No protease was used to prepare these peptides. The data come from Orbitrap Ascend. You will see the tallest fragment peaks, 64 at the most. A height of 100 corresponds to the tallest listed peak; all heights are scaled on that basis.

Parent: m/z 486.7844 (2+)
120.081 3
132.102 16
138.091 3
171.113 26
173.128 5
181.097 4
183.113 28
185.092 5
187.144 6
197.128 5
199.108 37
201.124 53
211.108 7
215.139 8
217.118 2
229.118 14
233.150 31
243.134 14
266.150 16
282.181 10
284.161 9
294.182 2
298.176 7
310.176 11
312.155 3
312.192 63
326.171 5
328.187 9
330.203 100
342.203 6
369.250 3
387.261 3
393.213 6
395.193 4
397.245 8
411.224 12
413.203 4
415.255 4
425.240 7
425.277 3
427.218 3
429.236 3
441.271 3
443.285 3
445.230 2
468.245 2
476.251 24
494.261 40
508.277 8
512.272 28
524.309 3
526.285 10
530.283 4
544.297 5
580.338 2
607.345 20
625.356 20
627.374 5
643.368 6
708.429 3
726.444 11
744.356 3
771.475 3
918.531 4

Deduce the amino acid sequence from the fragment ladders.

With m/z 486.7844 and charge 2+, the precursor has a neutral mass of 971.554 Da.

Series: y; read from: C-terminus; start: water plus a proton (19.018):
y1 132.102: +113.084 = L/I
y2 233.150: +101.048 = T
y3 330.203: +97.053 = P
y4 443.285: +113.082 = L/I
Remaining mass between the last y ion and MH+: 529.28 = residues not identified by this step

b ions, from the N-terminus, starting at a proton (1.007):
b2 229.118: +228.111 = maybe D + L/I, or E + V, or M + P; order not shown
b3 328.187: +99.069 = V
b4 429.236: +101.049 = T
b5 530.283: +101.047 = T
b6 643.368: +113.085 = L/I
End of the b ladder to MH+ - H2O: 311.18 = residues not identified by this step

So far the sequence reads [gap 228.111]VTTLPTL, with masses in place of the unread parts. Each L may be isoleucine.

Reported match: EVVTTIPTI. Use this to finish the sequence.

EV accounts for the 228.111 gap (calc. 228.111).
The peptide's calculated mass is 971.554 Da.

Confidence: very high
Peaks accounted for: 330.203 -> y3, 312.192 -> y3-H2O, 201.124 -> a2, 199.108 -> PT internal, 233.150 -> y2, 512.272 -> b5-H2O, 171.113 -> PT-CO internal, 625.356 -> b6-H2O, 132.102 -> y1, 229.118 -> b2, 411.224 -> b4-H2O, 310.176 -> b3-H2O, 726.444 -> y7-H2O, 328.187 -> b3, 215.139 -> y2-H2O, 211.108 -> b2-H2O, 643.368 -> b6, 627.374 -> y6-H2O, 181.097 -> PT-H2O internal, 530.283 -> b5, 415.255 -> VTTI internal, 429.236 -> b4, 425.277 -> y4-H2O, 443.285 -> y4